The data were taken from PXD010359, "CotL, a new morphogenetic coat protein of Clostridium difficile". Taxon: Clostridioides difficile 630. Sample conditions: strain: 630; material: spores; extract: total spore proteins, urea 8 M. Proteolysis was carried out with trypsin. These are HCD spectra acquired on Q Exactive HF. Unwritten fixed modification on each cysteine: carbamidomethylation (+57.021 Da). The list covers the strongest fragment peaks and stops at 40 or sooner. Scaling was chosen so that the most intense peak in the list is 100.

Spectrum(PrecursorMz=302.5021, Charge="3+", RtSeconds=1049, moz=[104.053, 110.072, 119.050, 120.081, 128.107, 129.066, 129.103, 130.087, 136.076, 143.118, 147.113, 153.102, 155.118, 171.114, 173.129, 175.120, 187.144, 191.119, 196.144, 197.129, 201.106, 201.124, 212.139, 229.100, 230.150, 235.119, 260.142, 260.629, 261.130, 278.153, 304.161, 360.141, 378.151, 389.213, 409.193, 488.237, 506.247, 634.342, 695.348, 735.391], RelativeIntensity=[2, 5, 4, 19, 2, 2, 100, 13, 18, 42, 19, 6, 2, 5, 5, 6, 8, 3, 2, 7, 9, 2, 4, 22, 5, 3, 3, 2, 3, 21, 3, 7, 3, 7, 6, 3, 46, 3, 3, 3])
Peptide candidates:
  AVTKPMMK (99%)
Error: -3.3 ppm; Share of listed intensity explained: 66%; Cleavages seen: 6 of 7; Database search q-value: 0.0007; Protein match: 3-oxoacyl-[acyl-carrier-protein] reductase (fabG, Q18B45); Protein's organism: Clostridioides difficile; Neutral mass: 904.484 Da; Residues the ladder does not order: A1-V2
What each peak is: y1 (147.113), y2 (278.153), y3 (409.193), y4 (506.247), y5 (634.342), y6 (735.391), b2 (171.114), y1-H2O (129.103), y1-NH3 (130.087), y2-H2O (260.142), y2-NH3 (261.130), y4-H2O (488.237), b2-H2O (153.102), a2 (143.118), internal PMM (360.141), imm. M (104.053)